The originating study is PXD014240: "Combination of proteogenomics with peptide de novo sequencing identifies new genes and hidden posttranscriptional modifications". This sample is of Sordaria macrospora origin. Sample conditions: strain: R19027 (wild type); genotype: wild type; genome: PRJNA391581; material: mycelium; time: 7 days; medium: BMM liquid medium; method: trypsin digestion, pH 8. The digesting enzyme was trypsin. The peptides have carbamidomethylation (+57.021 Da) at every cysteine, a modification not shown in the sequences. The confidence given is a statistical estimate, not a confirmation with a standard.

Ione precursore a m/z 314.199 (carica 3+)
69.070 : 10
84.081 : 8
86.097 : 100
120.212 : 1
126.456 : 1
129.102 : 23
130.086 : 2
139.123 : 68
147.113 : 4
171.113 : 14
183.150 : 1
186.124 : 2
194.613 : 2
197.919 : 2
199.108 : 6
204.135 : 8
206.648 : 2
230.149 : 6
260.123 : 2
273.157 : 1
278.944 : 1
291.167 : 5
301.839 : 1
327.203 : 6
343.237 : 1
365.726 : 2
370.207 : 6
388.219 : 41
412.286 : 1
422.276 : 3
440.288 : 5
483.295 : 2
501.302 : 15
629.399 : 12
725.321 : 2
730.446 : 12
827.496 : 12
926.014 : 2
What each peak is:
147.113	y1
204.135	y2
291.167	y3
388.219	y4
194.613	y4 2+
501.302	y5
629.399	y6
730.446	y7
365.726	y7 2+
827.496	y8
440.288	b4
129.102	y1-H2O
130.086	y1-NH3
186.124	y2-H2O
273.157	y3-H2O
370.207	y4-H2O
483.295	y5-H2O
422.276	b4-H2O
183.150	a2
171.113	int PT-CO
199.108	int PT
230.149	int TK
327.203	int PTK
343.237	int TKL
84.081	imm. K-NH3
86.097	imm. L/I
Matches:
* IPTKLPSGK (prob. 99%)
Formula: C43H77N11O12
Explained intensity: 76%
Bond coverage: 8 of 8
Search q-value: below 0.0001
Protein: NodB homology domain-containing protein (SMACR_07191, A0A8S8ZTM7)
Position in protein: 575-583
Protein's organism: Sordaria macrospora